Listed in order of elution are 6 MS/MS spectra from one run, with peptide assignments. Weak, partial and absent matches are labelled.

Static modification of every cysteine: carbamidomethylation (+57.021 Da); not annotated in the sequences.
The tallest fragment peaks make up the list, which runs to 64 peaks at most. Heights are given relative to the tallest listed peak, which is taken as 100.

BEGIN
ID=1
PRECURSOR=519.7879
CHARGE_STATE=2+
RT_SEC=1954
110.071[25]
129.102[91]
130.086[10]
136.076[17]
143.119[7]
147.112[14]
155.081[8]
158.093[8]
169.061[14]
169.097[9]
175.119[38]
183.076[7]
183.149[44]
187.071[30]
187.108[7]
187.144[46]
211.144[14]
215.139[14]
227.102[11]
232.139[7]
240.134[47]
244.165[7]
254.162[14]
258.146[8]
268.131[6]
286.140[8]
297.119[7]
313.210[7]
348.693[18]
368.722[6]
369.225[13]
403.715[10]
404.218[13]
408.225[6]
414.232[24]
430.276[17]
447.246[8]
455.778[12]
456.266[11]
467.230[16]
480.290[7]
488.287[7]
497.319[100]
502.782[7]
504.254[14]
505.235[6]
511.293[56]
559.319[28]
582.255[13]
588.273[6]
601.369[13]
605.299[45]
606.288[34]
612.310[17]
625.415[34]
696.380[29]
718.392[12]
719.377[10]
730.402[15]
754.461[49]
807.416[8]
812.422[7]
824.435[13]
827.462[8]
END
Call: TLQHEVVGR
Estimated confidence: confident, 99%
What each peak is:
110.071: immonium H
158.093: y1-NH3
175.119: y1
187.144: a2
215.139: b2
232.139: y2
348.693: y6²⁺
403.715: y7-H2O²⁺
404.218: b7²⁺
430.276: y4
559.319: y5
696.380: y6
807.416: y7-NH3
824.435: y7

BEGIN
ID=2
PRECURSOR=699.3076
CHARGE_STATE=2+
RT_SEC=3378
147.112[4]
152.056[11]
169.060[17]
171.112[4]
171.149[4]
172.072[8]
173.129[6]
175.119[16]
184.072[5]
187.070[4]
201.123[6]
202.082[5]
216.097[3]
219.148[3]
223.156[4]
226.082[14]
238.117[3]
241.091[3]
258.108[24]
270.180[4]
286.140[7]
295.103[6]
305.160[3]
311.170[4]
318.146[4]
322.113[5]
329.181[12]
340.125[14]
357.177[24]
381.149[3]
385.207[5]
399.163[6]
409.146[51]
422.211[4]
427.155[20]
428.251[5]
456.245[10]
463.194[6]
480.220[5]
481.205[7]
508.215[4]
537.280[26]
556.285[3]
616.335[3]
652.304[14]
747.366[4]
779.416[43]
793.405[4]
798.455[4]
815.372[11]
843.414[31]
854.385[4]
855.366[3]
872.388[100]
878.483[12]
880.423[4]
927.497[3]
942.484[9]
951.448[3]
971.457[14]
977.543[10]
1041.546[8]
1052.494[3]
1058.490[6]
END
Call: AN[Ammonia-loss]GNSVGYDTNFR
Estimated confidence: likely, 70%
What each peak is:
169.060: b2
172.072: int(GN)
175.119: y1
184.072: int(NS-H2O)
202.082: int(NS)
216.097: int(TN)
226.082: b3
305.160: y2-NH3
322.113: b4-H2O
340.125: b4
399.163: a5
409.146: b5-H2O
427.155: b5
508.215: b6-H2O
537.280: y4
652.304: y5
815.372: y6
854.385: y7-H2O
855.366: y7-NH3
872.388: y7
971.457: y8
1058.490: y9

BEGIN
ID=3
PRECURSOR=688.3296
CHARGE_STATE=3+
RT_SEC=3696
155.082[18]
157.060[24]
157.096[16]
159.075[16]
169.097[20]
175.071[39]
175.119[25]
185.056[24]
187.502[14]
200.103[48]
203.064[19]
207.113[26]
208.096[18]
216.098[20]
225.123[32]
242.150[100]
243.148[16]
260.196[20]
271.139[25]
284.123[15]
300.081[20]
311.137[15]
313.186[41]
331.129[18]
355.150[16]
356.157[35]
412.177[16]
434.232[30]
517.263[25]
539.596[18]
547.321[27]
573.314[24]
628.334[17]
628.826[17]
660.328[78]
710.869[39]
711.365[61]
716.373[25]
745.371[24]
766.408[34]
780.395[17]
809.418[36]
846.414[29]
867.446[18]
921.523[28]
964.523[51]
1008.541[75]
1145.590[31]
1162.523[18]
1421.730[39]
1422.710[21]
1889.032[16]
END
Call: N[Deamidated]SDGASVSAQHSQFVLATSR
Estimated confidence: probable, 90%
What each peak is:
175.071: a2
175.119: y1
185.056: b2-H2O
203.064: b2
216.098: int(GAS)
300.081: b3-H2O
434.232: y4
547.321: y5
573.314: y10²⁺
628.334: y11-H2O²⁺
628.826: y11-NH3²⁺
716.373: y13²⁺
809.418: y15²⁺
921.523: y8
1008.541: y9
1145.590: y10

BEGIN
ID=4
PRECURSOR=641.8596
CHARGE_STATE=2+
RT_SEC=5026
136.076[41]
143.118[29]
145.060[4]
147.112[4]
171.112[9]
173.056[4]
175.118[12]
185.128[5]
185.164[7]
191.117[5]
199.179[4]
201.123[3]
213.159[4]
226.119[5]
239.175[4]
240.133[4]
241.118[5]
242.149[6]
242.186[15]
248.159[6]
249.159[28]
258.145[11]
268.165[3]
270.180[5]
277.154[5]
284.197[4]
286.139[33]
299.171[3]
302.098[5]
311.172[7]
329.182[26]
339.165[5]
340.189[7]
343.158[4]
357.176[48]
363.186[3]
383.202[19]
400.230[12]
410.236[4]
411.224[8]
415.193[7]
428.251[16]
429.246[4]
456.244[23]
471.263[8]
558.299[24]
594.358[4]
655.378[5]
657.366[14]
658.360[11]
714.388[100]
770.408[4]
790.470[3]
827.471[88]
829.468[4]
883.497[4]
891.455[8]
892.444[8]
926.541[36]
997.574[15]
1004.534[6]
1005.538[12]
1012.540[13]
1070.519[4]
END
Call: N[Deamidated]GLAVIGVSAPQR
Estimated confidence: confident, 99%
What each peak is:
143.118: int(GL-CO)
145.060: a2
171.112: int(GL)
173.056: b2
175.118: y1
185.128: int(LA)
185.164: int(VI-CO)
213.159: int(VI)
226.119: int(PQ)
242.149: int(GLA)
258.145: a3
270.180: int(VIG)
284.197: int(LAV)
286.139: b3
329.182: a4
339.165: b4-H2O
357.176: b4
383.202: y3-NH3
400.230: y3
428.251: a5
456.244: b5
471.263: y4
558.299: y5
657.366: y6
714.388: y7
827.471: y8
926.541: y9
997.574: y10

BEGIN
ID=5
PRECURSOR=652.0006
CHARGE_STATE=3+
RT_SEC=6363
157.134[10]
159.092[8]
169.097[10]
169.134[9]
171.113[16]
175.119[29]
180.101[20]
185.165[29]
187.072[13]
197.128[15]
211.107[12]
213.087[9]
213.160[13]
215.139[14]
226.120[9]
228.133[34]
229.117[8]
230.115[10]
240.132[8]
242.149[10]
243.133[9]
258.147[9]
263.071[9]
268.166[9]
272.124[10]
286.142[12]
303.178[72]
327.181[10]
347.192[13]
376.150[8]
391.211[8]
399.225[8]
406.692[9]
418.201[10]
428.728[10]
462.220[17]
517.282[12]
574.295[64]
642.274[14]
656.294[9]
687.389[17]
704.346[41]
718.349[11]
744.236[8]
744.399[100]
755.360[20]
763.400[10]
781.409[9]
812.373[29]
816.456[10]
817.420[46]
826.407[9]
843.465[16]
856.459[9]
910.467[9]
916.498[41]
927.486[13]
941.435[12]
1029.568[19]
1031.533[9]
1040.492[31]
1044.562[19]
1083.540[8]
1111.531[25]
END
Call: VPNTDN[Deamidated]LGLDAVGLGVDQR
Estimated confidence: possible, 55%
Not ruled out: VPN[Deamidated]TDNLGLDAVGLGVDQR, possible, 40%
The doubt is over which residue is modified.
What each peak is, assuming the first:
169.134: a2
171.113: int(LG)
175.119: y1
187.072: int(DA)
197.128: b2
228.133: int(AVG)
229.117: int(N[Deamidated]L)
272.124: int(GVD)
286.142: int(N[Deamidated]LG)
303.178: y2
399.225: int(N[Deamidated]LGL)
418.201: y3
517.282: y4
574.295: y5
642.274: b6
687.389: y6
744.399: y7
755.360: b7
812.373: b8
843.465: y8
1040.492: b10
1111.531: b11

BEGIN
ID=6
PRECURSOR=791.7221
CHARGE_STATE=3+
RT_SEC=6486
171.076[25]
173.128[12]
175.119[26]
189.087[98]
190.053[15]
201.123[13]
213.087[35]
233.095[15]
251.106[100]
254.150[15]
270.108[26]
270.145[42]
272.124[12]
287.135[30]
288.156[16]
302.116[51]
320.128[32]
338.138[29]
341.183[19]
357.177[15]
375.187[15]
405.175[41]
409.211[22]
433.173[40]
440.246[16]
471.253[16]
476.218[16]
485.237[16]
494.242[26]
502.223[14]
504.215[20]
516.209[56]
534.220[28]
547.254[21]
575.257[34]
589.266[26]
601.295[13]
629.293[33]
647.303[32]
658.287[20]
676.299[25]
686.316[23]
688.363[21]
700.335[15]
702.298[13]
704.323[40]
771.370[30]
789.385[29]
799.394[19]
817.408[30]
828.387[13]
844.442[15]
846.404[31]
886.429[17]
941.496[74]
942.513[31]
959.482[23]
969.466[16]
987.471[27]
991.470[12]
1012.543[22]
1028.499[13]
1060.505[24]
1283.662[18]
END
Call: AETEAEAAFAVN[Deamidated]GVAPGVLAEEAR
Estimated confidence: likely, 65%
What each peak is:
175.119: y1
471.253: y9²⁺
502.223: b5
688.363: y6
702.298: b7
844.442: y8
941.496: y9
1012.543: y10
1283.662: y13

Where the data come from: Organism(s): Cupriavidus metallidurans CH34. Sample details: medium: Tris-buffered mineral salt medium with sodium gluconate. Proteolytic enzyme: trypsin. MS2 spectra: HCD, acquired on Orbitrap Exploris 480.